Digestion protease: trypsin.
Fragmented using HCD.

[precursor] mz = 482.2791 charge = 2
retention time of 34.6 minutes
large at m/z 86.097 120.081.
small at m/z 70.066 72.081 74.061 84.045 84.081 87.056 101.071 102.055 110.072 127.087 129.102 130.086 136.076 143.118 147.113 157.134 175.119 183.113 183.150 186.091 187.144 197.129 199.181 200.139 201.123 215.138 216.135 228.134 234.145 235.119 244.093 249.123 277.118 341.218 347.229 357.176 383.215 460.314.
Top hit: FENLILSK (confidence 99%)
PTMs: none
Formula: C45H74N10O13
Calculated monoisotopic mass: 962.5437 Da
Precursor mass error: -0.0 ppm
Intensity explained: 74%
Bonds covered: 5 of 7
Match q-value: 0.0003
Annotated peaks: 84.045 = immonium E-H2O | 84.081 = immonium K-NH3 | 86.097 = immonium L/I | 87.056 = immonium N | 102.055 = immonium E | 120.081 = immonium F | 129.102 = y1-H2O | 130.086 = y1-NH3 | 147.113 = y1 | 183.113 = internal-LS-H2O | 200.139 = internal-NL-CO | 201.123 = internal-LS | 216.135 = y2-H2O | 228.134 = internal-NL | 234.145 = y2 | 244.093 = internal-EN | 249.123 = a2 | 277.118 = b2 | 341.218 = internal-NLI | 347.229 = y3 | 357.176 = internal-ENL | 460.314 = y4